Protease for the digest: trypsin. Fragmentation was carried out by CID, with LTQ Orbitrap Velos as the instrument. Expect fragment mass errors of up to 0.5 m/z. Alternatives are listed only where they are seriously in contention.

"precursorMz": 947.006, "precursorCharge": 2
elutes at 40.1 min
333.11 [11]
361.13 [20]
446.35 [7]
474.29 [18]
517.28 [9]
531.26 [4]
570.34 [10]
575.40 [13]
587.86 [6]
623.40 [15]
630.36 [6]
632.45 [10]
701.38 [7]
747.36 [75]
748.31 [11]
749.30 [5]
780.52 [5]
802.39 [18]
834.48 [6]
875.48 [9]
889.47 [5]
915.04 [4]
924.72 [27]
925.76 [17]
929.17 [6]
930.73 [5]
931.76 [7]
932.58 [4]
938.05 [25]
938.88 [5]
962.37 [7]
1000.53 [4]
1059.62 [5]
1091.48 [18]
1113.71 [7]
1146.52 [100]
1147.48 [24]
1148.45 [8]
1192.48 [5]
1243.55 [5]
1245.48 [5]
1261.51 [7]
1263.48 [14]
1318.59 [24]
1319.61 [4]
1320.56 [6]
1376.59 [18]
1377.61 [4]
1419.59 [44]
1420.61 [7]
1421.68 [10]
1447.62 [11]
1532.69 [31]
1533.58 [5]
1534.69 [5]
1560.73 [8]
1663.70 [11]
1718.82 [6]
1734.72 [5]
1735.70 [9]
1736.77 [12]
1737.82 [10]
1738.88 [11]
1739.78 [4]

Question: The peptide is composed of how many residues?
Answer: The peptide is 16 residues long.

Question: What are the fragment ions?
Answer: y3 or a1 at 333.11 | b1 at 361.13 | b2 at 474.29 | y5 at 517.28 | b3 at 575.40 | y6 at 630.36 | b4 at 632.45 | y7 at 701.38 | b5 at 747.36 | b5 iso1 at 748.31 | y8 at 802.39 | b6 at 834.48 | parent-H2O^2+ at 938.05 | b7 at 962.37 | y10 at 1059.62 | b8 at 1091.48 | y11 at 1146.52 | y11 iso1 at 1147.48 | b9 at 1192.48 | y12-H2O at 1243.55 | b10-H2O at 1245.48 | y12 at 1261.51 | b10 at 1263.48 | y13 at 1318.59 | y13 iso1 at 1319.61 | b11 at 1376.59 | b11 iso1 at 1377.61 | y14 at 1419.59 | y14 iso1 at 1420.61 | b12 at 1447.62 | y15 at 1532.69 | y15 iso1 at 1533.58 | b13 at 1560.73 | b15 at 1718.82

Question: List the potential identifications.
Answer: (+229.16)-MITGDSQETAIAIASR
Confidence: 0.99

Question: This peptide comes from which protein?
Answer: Calcium-transporting ATPase type 2C member 1 (Atp2c1, Q80XR2), residues 567 to 582.